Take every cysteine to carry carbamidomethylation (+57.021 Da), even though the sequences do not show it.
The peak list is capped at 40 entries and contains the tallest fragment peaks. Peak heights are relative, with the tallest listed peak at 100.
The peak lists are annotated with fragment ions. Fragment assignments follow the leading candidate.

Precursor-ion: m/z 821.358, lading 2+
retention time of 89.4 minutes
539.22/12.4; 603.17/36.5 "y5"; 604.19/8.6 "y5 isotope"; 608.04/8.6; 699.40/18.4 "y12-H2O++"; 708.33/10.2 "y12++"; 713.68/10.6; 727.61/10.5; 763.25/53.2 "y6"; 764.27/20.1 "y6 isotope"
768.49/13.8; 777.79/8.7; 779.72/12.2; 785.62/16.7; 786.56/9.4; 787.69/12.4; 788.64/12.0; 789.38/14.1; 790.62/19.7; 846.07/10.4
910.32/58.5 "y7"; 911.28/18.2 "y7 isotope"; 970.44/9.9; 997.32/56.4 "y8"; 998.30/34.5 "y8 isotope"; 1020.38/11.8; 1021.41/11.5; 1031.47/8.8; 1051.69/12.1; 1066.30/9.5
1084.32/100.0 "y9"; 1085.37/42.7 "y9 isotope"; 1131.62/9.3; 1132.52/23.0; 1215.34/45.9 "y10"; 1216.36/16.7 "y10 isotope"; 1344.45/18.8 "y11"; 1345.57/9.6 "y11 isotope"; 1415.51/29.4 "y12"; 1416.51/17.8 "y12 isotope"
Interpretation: LLAEMSSFCGDM[+15.9949]EK[+8.0142]
Certainty: 99%
Also possible: -
Modified residues: oxidation on M12 and a heavy SILAC label on K14 | Calculated monoisotopic mass: 1640.6976 Da | Cleavages seen: 8 of 13 | Source protein: Apoptosis inhibitor 5 (API5, Q9BZZ5) | Protein positions: 289-302 | Neutral mass: 1640.701 Da | Order not fixed by the main ion series: G10-K14

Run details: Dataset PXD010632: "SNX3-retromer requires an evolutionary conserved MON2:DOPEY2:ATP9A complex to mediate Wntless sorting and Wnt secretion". The sample under study is from Homo sapiens. The study identifies interaction partners of the retromer-associated sorting nexin SNX3 in human cells to understand how SNX3-retromer sorts the Wnt chaperone Wntless. GFP, GFP-SNX3 and GFP-SNX12 expressing RPE-1 cells were SILAC-labelled, immunoisolated with GFP traps, pooled and analysed together in one multiplexed LC-MS/MS dataset. The sample: strain: RPE-1; material: cell lysate; extract: GFP nanotrap immunoprecipitation; silac channels: GFP (light), GFP-SNX3 (medium), GFP-SNX12 (heavy). The proteins underwent trypsin digestion. The fragmentation method was CID, and the measurements were made on LTQ Orbitrap Velos. Fragments were measured at unit resolution, so match them within 0.5 m/z.